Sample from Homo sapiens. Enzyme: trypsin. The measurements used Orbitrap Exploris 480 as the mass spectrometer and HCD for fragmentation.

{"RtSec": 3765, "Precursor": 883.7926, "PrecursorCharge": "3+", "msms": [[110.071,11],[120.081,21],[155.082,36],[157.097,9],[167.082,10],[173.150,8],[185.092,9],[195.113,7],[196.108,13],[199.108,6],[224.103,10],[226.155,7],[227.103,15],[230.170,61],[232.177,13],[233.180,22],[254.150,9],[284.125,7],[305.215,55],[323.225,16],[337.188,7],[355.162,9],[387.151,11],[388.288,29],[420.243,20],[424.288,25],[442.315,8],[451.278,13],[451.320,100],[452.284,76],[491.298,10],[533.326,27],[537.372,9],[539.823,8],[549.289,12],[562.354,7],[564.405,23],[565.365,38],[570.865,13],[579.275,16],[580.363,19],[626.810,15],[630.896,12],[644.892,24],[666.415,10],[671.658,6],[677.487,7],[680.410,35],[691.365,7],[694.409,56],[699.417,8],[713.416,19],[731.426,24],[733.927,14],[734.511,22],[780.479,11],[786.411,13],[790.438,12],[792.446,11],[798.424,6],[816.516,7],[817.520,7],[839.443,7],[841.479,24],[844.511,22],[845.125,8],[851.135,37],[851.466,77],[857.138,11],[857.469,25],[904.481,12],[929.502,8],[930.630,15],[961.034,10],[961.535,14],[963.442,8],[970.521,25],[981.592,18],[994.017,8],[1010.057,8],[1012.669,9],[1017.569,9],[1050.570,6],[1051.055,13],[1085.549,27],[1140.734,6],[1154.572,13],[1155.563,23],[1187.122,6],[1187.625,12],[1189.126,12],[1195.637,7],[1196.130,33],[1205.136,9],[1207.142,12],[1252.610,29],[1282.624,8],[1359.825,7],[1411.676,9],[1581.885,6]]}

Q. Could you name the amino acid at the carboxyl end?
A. K (lysine).

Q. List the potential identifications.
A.
#1 [TMTpro]-FIEFEDS[Phospho]QEQEK[TMTpro]K[TMTpro] [very high]

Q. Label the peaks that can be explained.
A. y1+ = 451.320 | y2++ = 442.315 | y3+ = 1012.669 | y4+ = 1140.734 | y4++ = 570.865 | y6++ = 699.417 | b1+ = 452.284 | b2+ = 565.365 | b3+ = 694.409 | b4+ = 841.479 | b5+ = 970.521 | b6+ = 1085.549 | y4-NH3++ = 562.354 | y7-H3PO4++ = 733.927 | y8-H3PO4+ = 1581.885 | y10-H3PO4++ = 929.502 | y11-H3PO4++ = 994.017 | b7-H3PO4+ = 1154.572 | b8-H3PO4+ = 1282.624 | b9-H3PO4+ = 1411.676 | a1+ = 424.288 | a2+ = 537.372 | a3+ = 666.415 | precursor-H3PO4+++ = 851.135 | internal EQE = 387.151 | imm F = 120.081 | whole tag = 305.215 | precursor-H3PO4+++ isotope = 851.466

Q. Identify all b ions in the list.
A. b1, b2, b3, b4, b5 and b6.

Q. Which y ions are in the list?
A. y1, y2, y3, y4 and y6.

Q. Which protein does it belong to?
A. C-Jun-amino-terminal kinase-interacting protein 4 (SPAG9, O60271), residues 103 to 115.

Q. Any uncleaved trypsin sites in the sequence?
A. Missed after K12; count 1.